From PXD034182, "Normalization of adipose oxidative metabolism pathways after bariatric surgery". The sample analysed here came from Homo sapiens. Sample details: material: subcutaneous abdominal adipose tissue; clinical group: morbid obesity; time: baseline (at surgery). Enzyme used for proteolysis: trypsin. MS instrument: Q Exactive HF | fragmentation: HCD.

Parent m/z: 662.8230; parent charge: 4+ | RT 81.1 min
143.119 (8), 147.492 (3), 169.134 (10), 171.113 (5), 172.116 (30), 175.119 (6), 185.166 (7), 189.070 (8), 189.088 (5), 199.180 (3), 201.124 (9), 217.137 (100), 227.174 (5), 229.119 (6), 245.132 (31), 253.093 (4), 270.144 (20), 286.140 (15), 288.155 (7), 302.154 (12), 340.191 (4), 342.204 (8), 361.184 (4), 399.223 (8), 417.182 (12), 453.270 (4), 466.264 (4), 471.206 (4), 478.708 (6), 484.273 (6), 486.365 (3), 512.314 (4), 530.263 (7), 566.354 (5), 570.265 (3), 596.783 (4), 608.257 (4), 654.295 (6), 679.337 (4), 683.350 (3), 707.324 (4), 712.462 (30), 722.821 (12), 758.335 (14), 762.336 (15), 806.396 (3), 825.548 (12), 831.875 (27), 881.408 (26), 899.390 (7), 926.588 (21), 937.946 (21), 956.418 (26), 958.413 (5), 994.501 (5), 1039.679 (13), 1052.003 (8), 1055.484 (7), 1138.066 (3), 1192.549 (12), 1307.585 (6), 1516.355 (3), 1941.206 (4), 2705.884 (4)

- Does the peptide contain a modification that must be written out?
  None.

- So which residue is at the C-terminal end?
  That is arginine (R).

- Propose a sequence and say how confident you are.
  MLMGLDLLVFAHDHVGHGQSEGER
Confidence: 99%

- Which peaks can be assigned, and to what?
  143.119 [int GL-CO], 171.113 [int GL], 175.119 [y1], 189.070 [int MG], 199.180 [int LL-CO], 201.124 [int LD-CO], 217.137 [a2], 227.174 [int LL], 229.119 [int LD], 245.132 [b2], 253.093 [int HD], 286.140 [int GLD], 302.154 [int LMG], 342.204 [int LDL], 361.184 [y3], 399.223 [int GLDL], 417.182 [int MGLD], 478.708 [y9^2+], 596.783 [y11^2+], 654.295 [y12^2+], 722.821 [y13^2+], 758.335 [y14^2+], 762.336 [y7], 831.875 [y15^2+], 881.408 [y16^2+], 899.390 [y8], 937.946 [y17^2+], 956.418 [y9], 994.501 [y18^2+], 1052.003 [y19^2+], 1055.484 [y10], 1192.549 [y11], 1307.585 [y12]

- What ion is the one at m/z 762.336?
  At m/z 762.336: y7, corresponding to the last 7 residues (GQSEGER), charge 1+.

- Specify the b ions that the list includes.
  b2.

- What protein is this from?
  Monoglyceride lipase (MGLL, Q99685), residues 64 to 87.